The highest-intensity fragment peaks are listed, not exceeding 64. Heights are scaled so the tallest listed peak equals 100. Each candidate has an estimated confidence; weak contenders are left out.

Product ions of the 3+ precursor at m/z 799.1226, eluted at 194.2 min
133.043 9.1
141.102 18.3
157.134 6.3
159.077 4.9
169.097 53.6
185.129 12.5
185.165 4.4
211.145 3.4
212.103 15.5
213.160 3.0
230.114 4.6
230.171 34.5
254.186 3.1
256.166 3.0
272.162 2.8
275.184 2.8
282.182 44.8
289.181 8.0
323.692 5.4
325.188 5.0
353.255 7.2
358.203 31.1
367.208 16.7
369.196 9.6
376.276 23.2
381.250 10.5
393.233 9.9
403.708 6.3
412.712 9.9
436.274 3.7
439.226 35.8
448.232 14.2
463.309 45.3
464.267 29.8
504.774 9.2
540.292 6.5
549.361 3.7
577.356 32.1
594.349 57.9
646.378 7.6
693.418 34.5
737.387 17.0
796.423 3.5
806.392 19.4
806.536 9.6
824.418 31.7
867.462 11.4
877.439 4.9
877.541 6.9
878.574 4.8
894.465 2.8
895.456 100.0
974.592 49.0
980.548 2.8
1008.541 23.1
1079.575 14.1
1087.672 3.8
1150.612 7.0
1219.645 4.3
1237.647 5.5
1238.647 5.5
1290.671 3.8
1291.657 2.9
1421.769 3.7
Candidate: (+229.16)-YAIC(+57.02)SALAASALPALVMSK(+229.16) (confident, 99%)
Modifications: a TMT 6/10/11-plex tag on the N-terminus, carbamidomethylation on C4 and a TMT 6/10/11-plex tag on K19
Chemical formula: C102[13C]8H185N23[15N]2O29S2
Calculated mass: 2394.3421 Da
Matched intensity: 78%
From protein: Large ribosomal subunit protein uL4 (Rpl4, Q9D8E6)
Position in protein: 122-140
Protein's organism: Mus musculus
Observed mass: 2394.346 Da
Fragment ions:
133.043 9.1 <immonium C(cam)>
141.102 18.3 <int(PA-CO)>
157.134 6.3 <int(AI-CO)>
159.077 4.9 <int(SA)>
169.097 53.6 <int(PA)>
185.129 12.5 <int(AI)>
185.165 4.4 <int(LV-CO)>
211.145 3.4 <int(LP)>
212.103 15.5 <int(AAS-H2O)>
213.160 3.0 <int(LV)>
230.114 4.6 <int(AAS)>
230.171 34.5 <tag ion>
254.186 3.1 <?>
256.166 3.0 <int(ALA)>
272.162 2.8 <int(SAL)>
275.184 2.8 <?>
282.182 44.8 <int(ALP)>
289.181 8.0 <?>
323.692 5.4 <?>
325.188 5.0 <?>
353.255 7.2 <?>
358.203 31.1 <?>
367.208 16.7 <?>
369.196 9.6 <?>
376.276 23.2 <y1>
381.250 10.5 <int(PALV)>
393.233 9.9 <b1>
403.708 6.3 <?>
412.712 9.9 <?>
436.274 3.7 <a2>
439.226 35.8 <?>
448.232 14.2 <?>
463.309 45.3 <y2>
464.267 29.8 <b2>
504.774 9.2 <?>
540.292 6.5 <?>
549.361 3.7 <a3>
577.356 32.1 <b3>
594.349 57.9 <y3>
646.378 7.6 <?>
693.418 34.5 <y4>
737.387 17.0 <b4>
796.423 3.5 <a5>
806.392 19.4 <?>
806.536 9.6 <?>
824.418 31.7 <b5>
867.462 11.4 <a6>
877.439 4.9 <b6-H2O>
877.541 6.9 <y6>
878.574 4.8 <?>
894.465 2.8 <?>
895.456 100.0 <b6>
974.592 49.0 <y7>
980.548 2.8 <a7>
1008.541 23.1 <b7>
1079.575 14.1 <b8>
1087.672 3.8 <y8>
1150.612 7.0 <b9>
1219.645 4.3 <b10-H2O>
1237.647 5.5 <b10>
1238.647 5.5 <b10 M+1>
1290.671 3.8 <b11-H2O>
1291.657 2.9 <?>
1421.769 3.7 <b12>

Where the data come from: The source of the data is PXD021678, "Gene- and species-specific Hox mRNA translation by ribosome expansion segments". The sample is from Mus musculus. Digestion of the proteins employed trypsin. Mass spectrometer: LTQ Orbitrap Elite. Fragmentation method: HCD.